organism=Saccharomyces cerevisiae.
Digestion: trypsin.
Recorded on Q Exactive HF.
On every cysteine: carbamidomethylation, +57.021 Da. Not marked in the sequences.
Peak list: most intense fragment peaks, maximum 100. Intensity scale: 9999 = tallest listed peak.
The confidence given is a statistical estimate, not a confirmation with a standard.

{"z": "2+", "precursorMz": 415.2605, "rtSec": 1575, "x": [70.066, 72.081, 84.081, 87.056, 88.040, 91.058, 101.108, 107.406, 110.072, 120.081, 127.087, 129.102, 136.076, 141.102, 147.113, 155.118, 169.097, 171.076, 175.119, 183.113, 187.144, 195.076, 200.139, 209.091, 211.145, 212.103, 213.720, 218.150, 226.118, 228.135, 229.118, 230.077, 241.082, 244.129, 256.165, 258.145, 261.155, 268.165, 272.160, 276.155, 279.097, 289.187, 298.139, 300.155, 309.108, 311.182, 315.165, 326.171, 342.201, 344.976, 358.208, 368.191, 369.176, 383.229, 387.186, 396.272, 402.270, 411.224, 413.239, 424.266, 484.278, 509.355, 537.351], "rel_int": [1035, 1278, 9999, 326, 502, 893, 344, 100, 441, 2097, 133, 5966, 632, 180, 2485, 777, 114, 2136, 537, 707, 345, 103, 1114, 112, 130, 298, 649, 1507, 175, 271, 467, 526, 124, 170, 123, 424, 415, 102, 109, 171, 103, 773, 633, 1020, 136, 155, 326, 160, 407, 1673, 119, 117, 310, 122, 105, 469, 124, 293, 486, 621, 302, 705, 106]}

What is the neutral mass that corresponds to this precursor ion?
Neutral mass: 828.506 Da; formula: (m/z − 1.00728) × 2.

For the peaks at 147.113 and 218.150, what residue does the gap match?
The spacing of 71.037 matches alanine (A), whose residue mass is 71.037.

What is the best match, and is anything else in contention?
KADLLAAK
Match confidence: 0.99
Runners-up: nothing close

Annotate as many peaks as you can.
84.081 is immonium K-NH3, 129.102 is y1-H2O, 147.113 is y1, 218.150 is y2, 200.139 is b2, 289.187 is y3, 183.113 is b2-NH3, 298.139 is b3-NH3, 88.040 is immonium D, 101.108 is a1, 315.165 is b3, 411.224 is b4-NH3, 402.270 is y4, 272.160 is y3-NH3

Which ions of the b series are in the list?
b2 and b3.

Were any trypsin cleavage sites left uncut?
The enzyme failed to cut after K1, giving a count of 1.